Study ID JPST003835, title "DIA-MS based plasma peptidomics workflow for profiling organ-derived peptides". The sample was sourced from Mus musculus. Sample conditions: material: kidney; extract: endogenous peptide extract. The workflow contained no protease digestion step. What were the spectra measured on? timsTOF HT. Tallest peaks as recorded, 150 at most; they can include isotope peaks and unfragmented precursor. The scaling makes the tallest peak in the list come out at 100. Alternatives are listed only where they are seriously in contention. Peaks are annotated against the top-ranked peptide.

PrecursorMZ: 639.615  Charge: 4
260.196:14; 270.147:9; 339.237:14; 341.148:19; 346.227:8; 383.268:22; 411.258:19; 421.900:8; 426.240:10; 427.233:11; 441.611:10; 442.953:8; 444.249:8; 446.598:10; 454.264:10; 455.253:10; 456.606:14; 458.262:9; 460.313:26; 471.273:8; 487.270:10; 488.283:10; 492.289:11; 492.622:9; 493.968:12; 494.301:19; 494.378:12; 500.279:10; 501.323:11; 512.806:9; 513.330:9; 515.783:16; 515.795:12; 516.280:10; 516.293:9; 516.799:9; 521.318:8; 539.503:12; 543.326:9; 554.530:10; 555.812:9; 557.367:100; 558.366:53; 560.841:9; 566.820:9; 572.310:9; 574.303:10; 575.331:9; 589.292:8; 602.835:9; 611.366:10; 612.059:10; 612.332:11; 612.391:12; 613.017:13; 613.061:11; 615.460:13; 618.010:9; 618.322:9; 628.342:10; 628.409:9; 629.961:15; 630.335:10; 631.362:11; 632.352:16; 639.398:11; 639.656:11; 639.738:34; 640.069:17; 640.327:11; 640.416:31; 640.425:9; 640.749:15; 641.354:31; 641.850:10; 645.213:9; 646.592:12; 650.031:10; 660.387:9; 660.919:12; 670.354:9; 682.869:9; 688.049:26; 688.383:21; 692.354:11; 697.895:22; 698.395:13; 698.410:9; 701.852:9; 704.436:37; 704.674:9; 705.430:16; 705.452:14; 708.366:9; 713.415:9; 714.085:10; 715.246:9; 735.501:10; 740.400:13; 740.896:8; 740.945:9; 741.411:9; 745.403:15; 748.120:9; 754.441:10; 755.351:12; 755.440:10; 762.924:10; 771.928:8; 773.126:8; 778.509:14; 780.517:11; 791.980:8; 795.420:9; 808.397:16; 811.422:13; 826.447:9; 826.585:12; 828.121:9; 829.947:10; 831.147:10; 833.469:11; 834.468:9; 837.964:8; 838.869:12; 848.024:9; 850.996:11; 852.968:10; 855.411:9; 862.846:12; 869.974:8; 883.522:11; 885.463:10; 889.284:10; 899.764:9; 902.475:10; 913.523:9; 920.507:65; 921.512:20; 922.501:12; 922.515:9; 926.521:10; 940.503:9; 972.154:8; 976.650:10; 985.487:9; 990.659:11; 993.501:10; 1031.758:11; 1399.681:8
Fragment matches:
260.196 y2
460.313 y4
557.367 y5
704.436 y6
833.469 y7
920.507 y8
341.148 b3
641.354 b11++
697.895 b12++
754.441 b13++
926.521 b16++
618.010 b16+++
515.783 y9-H2O++
632.352 b11-H2O++
852.968 b15-H2O++
411.258 internal PSLL
458.262 internal LSKE
516.280 y9-H2O++ 13C
558.366 y5 13C
641.850 b11++ 13C
698.395 b12++ 13C
834.468 y7 13C
921.512 y8 13C
922.515 y8 13C2
Putative peptide: PDQLSKEELKLLIQSEFPSLLK (90%)
Mods: none; Molecular formula: C117H195N27O36; Calculated monoisotopic mass: 2554.4258 Da; Explained intensity: 28%; Organism: Mus musculus; Order not shown by the fragments: P1-Q3, L4-L11, S19-L20, L21-K22